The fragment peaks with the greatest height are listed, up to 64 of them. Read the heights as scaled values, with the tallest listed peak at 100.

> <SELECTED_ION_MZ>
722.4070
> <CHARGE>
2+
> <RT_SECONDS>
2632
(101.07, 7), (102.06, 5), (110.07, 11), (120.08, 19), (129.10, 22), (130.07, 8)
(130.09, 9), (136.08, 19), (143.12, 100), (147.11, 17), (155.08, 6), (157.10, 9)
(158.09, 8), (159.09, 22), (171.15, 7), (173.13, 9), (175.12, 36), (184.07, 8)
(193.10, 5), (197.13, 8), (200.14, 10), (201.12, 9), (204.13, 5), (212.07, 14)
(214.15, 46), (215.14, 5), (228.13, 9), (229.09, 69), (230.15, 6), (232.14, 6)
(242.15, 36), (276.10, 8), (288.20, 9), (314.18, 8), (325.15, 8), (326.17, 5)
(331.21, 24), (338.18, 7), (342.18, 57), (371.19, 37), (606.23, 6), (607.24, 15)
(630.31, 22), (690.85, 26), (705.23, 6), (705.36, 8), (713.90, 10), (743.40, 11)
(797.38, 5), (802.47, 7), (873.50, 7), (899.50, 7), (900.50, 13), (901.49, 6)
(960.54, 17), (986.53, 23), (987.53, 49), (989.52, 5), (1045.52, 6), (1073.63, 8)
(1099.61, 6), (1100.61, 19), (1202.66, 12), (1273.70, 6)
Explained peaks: imm. Q = 101.07, imm. E = 102.06, y_1-H2O = 129.10, y_1-NH3 = 130.09, a_1 = 143.12, y_1 = 147.11, a_2 = 214.15, b_2 = 242.15, b_3 = 371.19, parent-NH3^2 = 713.90, y_7 = 802.47, y_8 = 873.50, y_9 = 960.54, y_10 = 1073.63, y_11 = 1202.66, y_12 = 1273.70
Candidate peptides: {"(cam)-IAELSATAQEIIK": 0.85, "other": 0.15}
Modified residues: carbamidomethylation on the N-terminus; Chemical formula: C63H110N16O22; Monoisotopic mass: 1442.7981 Da; Precursor mass error: +1.0 ppm; Explained intensity: 34%; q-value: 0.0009; Precursor neutral mass: 1442.799 Da

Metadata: Enzyme used for proteolysis: trypsin. Spectra from Q Exactive HF-X.